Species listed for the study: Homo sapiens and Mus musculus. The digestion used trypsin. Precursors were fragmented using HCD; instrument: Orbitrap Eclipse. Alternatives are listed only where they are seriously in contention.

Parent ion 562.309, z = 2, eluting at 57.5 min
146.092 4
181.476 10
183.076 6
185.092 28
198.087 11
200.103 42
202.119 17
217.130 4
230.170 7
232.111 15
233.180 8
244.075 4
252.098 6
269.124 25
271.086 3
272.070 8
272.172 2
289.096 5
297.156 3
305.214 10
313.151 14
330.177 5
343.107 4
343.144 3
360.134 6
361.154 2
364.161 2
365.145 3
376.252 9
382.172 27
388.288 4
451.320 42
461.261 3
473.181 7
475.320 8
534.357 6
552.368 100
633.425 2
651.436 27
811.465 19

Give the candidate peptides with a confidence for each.
- (+42.01)-AAQC(+57.02)VTK(+304.21), probability 99%

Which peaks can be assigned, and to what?
451.32 y1; 552.37 y2; 651.44 y3; 811.47 y4; 185.09 b2; 313.15 b3; 473.18 b4; 534.36 y2-H2O; 633.43 y3-H2O; 461.26 y5-H2O²⁺; 200.10 internal AQ; 289.10 internal QC(+57.02); 343.14 internal C(+57.02)VT-H2O; 360.13 internal AQC(+57.02); 361.15 internal C(+57.02)VT; 305.21 intact tag

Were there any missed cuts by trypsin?
No missed sites.